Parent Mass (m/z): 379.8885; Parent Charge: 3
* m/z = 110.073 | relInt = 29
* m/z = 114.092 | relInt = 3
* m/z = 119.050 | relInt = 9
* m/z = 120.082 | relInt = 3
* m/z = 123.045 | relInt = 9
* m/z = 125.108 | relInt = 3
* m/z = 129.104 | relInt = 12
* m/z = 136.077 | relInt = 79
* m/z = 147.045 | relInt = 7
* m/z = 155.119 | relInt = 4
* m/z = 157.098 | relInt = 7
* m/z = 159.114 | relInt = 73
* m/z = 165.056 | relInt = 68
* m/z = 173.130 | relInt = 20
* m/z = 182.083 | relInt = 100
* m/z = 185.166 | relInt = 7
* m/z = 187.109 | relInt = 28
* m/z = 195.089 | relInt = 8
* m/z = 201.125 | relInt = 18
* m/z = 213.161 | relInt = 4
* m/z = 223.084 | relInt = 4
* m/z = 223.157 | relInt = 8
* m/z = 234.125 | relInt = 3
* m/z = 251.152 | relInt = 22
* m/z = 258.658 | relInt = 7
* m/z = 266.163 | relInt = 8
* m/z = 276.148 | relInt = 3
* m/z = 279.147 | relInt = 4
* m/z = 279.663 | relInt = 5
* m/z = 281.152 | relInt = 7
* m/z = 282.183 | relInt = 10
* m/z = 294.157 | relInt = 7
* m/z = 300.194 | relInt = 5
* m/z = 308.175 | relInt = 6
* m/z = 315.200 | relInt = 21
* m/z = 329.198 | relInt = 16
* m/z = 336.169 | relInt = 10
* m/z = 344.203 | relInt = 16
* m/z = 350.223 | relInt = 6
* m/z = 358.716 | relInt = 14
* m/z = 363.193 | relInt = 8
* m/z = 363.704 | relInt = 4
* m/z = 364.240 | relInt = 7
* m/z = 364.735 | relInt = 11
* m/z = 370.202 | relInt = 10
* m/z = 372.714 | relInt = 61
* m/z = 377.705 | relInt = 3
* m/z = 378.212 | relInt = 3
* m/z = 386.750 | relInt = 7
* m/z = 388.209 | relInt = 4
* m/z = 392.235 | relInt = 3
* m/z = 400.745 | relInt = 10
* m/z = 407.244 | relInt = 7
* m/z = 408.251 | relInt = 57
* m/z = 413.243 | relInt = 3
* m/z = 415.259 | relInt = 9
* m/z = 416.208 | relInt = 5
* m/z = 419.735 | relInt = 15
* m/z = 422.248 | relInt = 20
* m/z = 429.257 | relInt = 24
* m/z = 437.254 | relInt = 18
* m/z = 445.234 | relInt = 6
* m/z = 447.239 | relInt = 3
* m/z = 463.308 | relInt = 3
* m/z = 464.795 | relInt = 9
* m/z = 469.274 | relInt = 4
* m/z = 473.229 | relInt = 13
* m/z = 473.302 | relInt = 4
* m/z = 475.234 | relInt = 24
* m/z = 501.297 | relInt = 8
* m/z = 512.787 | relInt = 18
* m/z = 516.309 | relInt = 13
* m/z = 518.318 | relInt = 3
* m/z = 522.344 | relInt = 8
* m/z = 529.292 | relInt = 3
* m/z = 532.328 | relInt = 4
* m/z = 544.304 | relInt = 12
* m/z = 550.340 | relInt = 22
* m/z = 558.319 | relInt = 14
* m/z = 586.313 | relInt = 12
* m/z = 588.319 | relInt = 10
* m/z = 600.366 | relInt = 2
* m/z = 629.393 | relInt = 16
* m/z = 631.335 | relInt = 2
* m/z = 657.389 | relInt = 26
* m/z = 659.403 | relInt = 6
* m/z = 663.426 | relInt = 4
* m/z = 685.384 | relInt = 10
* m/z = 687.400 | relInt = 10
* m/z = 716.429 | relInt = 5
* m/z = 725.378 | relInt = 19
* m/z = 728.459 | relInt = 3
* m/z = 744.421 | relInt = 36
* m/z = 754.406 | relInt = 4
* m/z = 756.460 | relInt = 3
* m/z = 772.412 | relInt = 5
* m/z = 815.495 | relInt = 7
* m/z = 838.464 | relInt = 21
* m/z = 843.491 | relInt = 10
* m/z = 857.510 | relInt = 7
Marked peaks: 182.083 = y(1) | 281.152 = y(2) | 475.234 = y(4) | 588.319 = y(5) | 725.378 = y(6) | 363.193 = y(6) 2+ | 838.464 = y(7) | 419.735 = y(7) 2+ | 469.274 = y(8) 2+ | 512.787 = y(9) 2+ | 201.125 = b(2) | 300.194 = b(3) | 550.340 = b(5) | 663.426 = b(6) | 400.745 = b(7) 2+ | 857.510 = b(8) | 429.257 = b(8) 2+ | 282.183 = b(3)-H2O | 532.328 = b(5)-H2O | 173.130 = a(2) | 522.344 = a(5) | 294.157 = internal HGV | 308.175 = internal IHG | 350.223 = internal VLH | 364.240 = internal LHI | 388.209 = internal HIH | 407.244 = internal IHGV | 437.254 = internal SVLH | 445.234 = internal HIHG | 463.308 = internal VLHI | 501.297 = internal LHIH | 110.073 = immonium H | 136.077 = immonium Y
ID: LSVLHIHGVY
P(correct): 99%
Mods: none
Molecular formula: C54H84N14O13
Explained intensity: 40%
Protein match: Protein FAM118B (FAM118B, Q9BPY3)
Location: 200-209
Observed mass: 1136.644 Da
Order not fixed by the main ion series: none

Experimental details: The material is from Homo sapiens. Fragmentation: HCD.